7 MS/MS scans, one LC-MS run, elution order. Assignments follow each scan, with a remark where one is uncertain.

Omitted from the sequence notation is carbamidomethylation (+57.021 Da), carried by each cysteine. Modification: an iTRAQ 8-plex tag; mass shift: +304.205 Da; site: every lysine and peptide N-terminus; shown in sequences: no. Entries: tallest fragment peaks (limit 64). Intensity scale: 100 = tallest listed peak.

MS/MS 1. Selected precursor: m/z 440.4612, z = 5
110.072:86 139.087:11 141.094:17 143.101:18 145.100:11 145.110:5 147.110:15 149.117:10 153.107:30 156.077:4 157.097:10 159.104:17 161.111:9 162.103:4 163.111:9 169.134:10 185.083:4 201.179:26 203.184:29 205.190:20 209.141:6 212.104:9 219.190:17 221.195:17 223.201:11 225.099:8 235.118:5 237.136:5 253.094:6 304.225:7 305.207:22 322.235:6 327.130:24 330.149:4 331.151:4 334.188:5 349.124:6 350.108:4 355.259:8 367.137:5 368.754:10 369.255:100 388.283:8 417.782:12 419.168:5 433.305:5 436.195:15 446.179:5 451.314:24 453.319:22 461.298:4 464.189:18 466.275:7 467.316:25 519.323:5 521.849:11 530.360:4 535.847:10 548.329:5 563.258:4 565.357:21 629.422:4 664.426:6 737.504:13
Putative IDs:
  KPVHPN(deam)DHVNK (confidence 60%)
  KPVHPNDHVNK isolated at M+1 (confidence 30%)
Peak identities under the best match: {"b1^2": 369.255, "imm(H)": 110.072, "b3^2": 467.316, "y1": 451.314, "cleaved tag": 305.207, "y2": 565.357, "b1": 737.504, "b2^2": 417.782, "b4^2": 535.847, "y3": 664.426, "y1-H2O": 433.305, "y2-NH3": 548.329}

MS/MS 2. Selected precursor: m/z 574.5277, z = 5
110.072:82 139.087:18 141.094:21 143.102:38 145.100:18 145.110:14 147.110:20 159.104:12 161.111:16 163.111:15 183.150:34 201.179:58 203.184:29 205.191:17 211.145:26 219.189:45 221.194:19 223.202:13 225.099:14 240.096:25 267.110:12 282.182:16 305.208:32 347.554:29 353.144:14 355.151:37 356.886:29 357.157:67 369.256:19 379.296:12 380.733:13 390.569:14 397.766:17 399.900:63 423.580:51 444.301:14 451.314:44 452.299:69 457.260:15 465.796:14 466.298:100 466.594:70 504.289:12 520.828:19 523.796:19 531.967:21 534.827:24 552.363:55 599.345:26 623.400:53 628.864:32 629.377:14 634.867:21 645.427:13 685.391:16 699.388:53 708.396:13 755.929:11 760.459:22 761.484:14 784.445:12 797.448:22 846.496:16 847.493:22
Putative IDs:
  KGHHEAELTPLAQSHATK isolated at M+1 (confidence 99%)
Formula: C105[13C]21H207N36[15N]3O36
Explained intensity: 55%
Peak identities: {"b3^2": 466.298, "imm(H)": 110.072, "b7^3": 466.594, "b5^3": 399.900, "y2": 552.363, "y3": 623.400, "b7^2": 699.388, "b6^3": 423.580, "y1": 451.314, "int(PL-CO)": 183.150, "y9^2": 628.864, "cleaved tag": 305.208, "b4^3": 356.886, "int(PL)": 211.145, "b5^2": 599.345, "b4^2": 534.827, "y4": 760.459, "b9-H2O^2": 797.448, "y5": 847.493, "b6^2": 634.867, "y7^2": 523.796, "b1^2": 369.256, "b2^2": 397.766, "int(PLA)": 282.182, "int(SH)": 225.099, "y4^2": 380.733, "int(HE)": 267.110, "b8^3": 504.289, "b8^2": 755.929}

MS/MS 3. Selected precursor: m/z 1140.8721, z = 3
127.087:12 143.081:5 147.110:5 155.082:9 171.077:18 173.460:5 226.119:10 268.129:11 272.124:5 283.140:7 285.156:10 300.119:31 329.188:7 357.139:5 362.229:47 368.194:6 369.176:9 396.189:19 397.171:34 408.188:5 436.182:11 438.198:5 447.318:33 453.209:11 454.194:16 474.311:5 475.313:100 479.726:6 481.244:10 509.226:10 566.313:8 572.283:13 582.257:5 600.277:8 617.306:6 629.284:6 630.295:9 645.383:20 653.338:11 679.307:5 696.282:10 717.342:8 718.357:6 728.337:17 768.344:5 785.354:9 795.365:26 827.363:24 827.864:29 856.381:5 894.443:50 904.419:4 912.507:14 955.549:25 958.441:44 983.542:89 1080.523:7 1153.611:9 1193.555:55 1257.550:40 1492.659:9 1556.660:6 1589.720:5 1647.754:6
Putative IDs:
  GLP(ox)GPP(ox)GAP(ox)GPQGFQGPP(ox)GEP(ox)GEP(ox)GASGPM(ox)GPR (confidence 30%)
  GLP(ox)GPP(ox)GAP(ox)GPQGFQGPP(ox)GEP(ox)GEP(ox)GASGP(ox)MGPR (confidence 5%)
Peak identities under the best match: {"b2": 475.313, "b8": 983.542, "y13-CH4SO": 1193.555, "y10-CH4SO": 894.443, "b1": 362.229, "y10": 958.441, "y13": 1257.550, "int(PP(ox)GE)": 397.171, "a2": 447.318, "int(P(ox)GE)": 300.119, "y17^2 iso1": 827.864, "y17-CH4SO^2": 795.365, "a8": 955.549, "y17^2": 827.363, "b4": 645.383, "int(P(ox)GPQ)": 396.189, "int(P(ox)G)": 171.077, "b7": 912.507, "int(GP-CO)": 127.087, "int(P(ox)GPQG)": 453.209, "y7-CH4SO": 653.338, "int(P(ox)GP)": 268.129, "int(PQ)": 226.119, "b10": 1153.611, "y6": 630.295, "int(GP)": 155.082, "y16-CH4SO": 1492.659, "int(P(ox)GPQGF)": 600.277, "y7": 717.342, "int(GPQ)": 283.140, "y3": 329.188, "y13^2": 629.284, "y16": 1556.660, "y10^2": 479.726, "y17-CH4SO": 1589.720, "int(P(ox)GPP(ox)G)": 438.198, "int(GEP(ox)G)": 357.139, "int(P(ox)G-CO)": 143.081}

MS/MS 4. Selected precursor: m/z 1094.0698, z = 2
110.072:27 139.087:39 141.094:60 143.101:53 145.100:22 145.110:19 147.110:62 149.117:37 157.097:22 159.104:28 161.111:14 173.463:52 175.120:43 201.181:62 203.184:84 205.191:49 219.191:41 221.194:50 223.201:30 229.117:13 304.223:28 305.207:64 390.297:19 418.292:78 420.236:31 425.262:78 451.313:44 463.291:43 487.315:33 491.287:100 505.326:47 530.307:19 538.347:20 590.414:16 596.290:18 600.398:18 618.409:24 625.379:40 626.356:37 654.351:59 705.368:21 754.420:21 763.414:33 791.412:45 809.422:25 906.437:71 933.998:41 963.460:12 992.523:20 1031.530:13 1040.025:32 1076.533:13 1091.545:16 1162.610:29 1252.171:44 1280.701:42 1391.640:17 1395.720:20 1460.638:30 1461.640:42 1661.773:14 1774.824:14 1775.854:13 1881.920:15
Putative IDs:
  WYHN(deam)GVELQESSK isolated at M+1 (confidence 90%)
Formula: C84[13C]14H148N24[15N]2O30
Explained intensity: 28%
Peak identities: {"b1": 491.287, "b4": 906.437, "b2": 654.351, "b3": 791.412, "y1": 451.313, "a1": 463.291, "y9": 1280.701, "y3": 625.379, "a2": 626.356, "a3": 763.414, "imm(H)": 110.072, "y4": 754.420, "y2": 538.347, "y10": 1395.720, "b7^2": 596.290, "b5": 963.460}

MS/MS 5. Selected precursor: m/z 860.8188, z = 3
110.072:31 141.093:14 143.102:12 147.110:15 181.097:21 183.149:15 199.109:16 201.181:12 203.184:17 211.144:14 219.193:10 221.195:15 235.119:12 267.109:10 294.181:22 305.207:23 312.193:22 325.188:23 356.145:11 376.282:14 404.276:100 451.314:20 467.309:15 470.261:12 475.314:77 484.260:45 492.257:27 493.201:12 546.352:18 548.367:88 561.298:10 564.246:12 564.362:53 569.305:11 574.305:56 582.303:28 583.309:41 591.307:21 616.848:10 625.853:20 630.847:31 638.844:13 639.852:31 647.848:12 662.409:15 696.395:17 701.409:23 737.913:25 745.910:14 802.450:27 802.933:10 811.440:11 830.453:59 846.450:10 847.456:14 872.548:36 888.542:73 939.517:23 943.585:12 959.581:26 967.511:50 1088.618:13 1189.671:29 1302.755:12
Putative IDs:
  VAPEEHPTLLTEAP(ox)LNPK (confidence 65%)
  VAPEEHPTLLTEAPLNP(ox)K (confidence 5%)
Peak identities under the best match: {"b1": 404.276, "y2": 548.367, "b2": 475.314, "y5": 888.542, "b5": 830.453, "b8-H2O^2": 574.305, "b6": 967.511, "b6^2": 484.260, "b8^2": 583.309, "b9^2": 639.852, "b9-H2O^2": 630.847, "imm(H)": 110.072, "y8": 1189.671, "y6": 959.581, "b11-H2O^2": 737.913, "a6": 939.517, "int(LNP)": 325.188, "b4": 701.409, "int(PTL)": 312.193, "int(PTL-H2O)": 294.181, "int(PT-H2O)": 181.097, "y1": 451.314, "b10^2": 696.395, "int(PT)": 199.109, "y3": 662.409, "a1": 376.282, "y7": 1088.618, "y9": 1302.755, "int(PEEH)": 493.201, "int(HP)": 235.119, "int(PEE)": 356.145, "b12^2": 811.440, "int(EH)": 267.109}

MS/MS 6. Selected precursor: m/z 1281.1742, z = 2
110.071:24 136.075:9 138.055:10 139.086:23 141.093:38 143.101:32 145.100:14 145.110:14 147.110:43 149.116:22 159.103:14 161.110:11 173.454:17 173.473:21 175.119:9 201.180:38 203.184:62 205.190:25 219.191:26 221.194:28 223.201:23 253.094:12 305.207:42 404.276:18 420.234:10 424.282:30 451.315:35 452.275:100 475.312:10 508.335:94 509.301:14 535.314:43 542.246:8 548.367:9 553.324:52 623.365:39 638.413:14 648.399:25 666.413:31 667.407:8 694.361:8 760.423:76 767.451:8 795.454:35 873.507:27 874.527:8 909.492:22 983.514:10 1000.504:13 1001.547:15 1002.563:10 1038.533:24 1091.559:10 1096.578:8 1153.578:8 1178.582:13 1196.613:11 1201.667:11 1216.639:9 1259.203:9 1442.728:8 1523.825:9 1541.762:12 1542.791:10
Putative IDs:
  FTIENEGTYTVQIHDGK isolated at M+1 (confidence 99%)
Formula: C100[13C]14H178N28[15N]2O36
Explained intensity: 53%
Peak identities: {"b1": 452.275, "y2": 508.335, "y4": 760.423, "b2": 553.324, "b2-H2O": 535.314, "y3": 623.365, "b4": 795.454, "y1": 451.315, "b3": 666.413, "a1": 424.282, "y5": 873.507, "b3-H2O": 648.399, "b6": 1038.533, "imm(H)": 110.071, "b5": 909.492, "y6": 1001.547, "a3": 638.413, "b8-H2O": 1178.582, "b11-H2O": 1541.762, "int(HD)": 253.094, "y8": 1201.667, "b8": 1196.613, "b11-NH3": 1542.791, "imm(Y)": 136.075, "b10-H2O": 1442.728, "a4": 767.451}

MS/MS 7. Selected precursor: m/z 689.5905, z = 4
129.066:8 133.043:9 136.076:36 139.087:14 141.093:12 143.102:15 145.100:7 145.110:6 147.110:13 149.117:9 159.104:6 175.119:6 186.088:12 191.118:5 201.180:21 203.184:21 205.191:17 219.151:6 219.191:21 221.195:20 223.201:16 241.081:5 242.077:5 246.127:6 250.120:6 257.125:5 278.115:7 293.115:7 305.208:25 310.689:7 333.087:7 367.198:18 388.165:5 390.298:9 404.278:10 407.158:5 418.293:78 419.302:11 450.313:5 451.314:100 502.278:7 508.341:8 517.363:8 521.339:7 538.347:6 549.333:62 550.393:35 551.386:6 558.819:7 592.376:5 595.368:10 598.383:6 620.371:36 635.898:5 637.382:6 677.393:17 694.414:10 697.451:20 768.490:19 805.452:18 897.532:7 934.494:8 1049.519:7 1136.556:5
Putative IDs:
  LMAGQEDSN(deam)GCINYEAFVK (confidence 70%)
  LMAGQEDSNGCIN(deam)YEAFVK (confidence 15%)
Peak identities under the best match: {"y1": 451.314, "b1": 418.293, "b2": 549.333, "b3": 620.371, "imm(Y)": 136.076, "y3": 697.451, "y4": 768.490, "b5": 805.452, "b4": 677.393, "int(GQ)": 186.088, "imm(C(cam))": 133.043, "a1": 390.298, "int(AG)": 129.066, "b6": 934.494, "y5": 897.532, "int(YE)": 293.115, "a2": 521.339, "int(N(deam)GC)": 333.087, "b7": 1049.519, "int(NY)": 278.115, "int(NY-CO)": 250.120, "int(AGQ)": 257.125, "int(CIN)": 388.165, "a3": 592.376, "int(NYE)": 407.158, "b8": 1136.556}

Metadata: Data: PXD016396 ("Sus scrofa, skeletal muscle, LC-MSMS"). Organism(s): Sus scrofa domesticus. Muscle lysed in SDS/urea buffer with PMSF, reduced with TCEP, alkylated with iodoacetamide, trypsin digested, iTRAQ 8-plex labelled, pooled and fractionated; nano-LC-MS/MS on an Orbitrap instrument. Experimental condition: run type: fraction series; strain: Duroc x Landrace x Large White crossbred; material: longissimus dorsi skeletal muscle; multiplexed diets: control (1.31% lysine), lysine deficiency (0.83% lysine), lysine rescue, pooled reference; fraction: 12. Enzyme: trypsin. The peptide ions were fragmented by HCD; the mass spectrometer was Orbitrap Fusion.